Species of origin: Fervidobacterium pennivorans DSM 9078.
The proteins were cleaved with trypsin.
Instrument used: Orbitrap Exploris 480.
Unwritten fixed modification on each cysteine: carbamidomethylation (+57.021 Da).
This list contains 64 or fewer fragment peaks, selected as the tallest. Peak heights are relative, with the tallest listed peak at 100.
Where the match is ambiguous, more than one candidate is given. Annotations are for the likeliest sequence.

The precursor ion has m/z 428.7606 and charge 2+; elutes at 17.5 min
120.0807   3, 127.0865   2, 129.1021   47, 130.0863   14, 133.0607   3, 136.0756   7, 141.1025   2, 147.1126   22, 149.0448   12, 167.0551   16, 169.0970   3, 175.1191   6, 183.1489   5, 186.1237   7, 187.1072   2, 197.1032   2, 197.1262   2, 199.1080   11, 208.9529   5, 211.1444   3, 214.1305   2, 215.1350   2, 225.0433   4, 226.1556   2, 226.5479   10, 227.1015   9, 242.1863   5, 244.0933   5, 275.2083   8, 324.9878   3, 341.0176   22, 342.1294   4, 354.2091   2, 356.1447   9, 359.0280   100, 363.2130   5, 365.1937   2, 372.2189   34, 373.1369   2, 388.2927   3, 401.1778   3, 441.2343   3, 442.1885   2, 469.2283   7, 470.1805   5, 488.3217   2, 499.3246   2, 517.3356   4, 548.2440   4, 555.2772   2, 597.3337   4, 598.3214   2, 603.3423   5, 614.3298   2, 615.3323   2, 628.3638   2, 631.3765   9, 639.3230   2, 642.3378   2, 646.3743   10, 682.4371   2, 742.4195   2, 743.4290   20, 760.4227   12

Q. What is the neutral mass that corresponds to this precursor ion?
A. The calculation (m/z − 1.00728) × 2 returns 855.507 Da.

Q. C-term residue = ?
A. Lysine (K).

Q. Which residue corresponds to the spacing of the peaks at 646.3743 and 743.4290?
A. With a residue mass of 97.0528, proline (P) matches the gap of 97.0547.

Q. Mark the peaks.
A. 147.11 [y1 +K], 275.21 [y2 +K], 388.29 [y3 +I], 517.34 [y4 +E], 646.37 [y5 +E], 743.43 [y6 +P], 372.22 [y6^2], 211.14 [b2 +LP], 469.23 [b4 +EE], 129.10 [y1-18], 130.09 [y1-17], 499.32 [y4-18], 628.36 [y5-18], 363.21 [y6-18^2], 183.15 [a2], 441.23 [a4], 356.14 [int PEE]

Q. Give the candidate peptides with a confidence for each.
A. LPEEIKK
Confidence in the match: probable, 90%
Alternatives: none close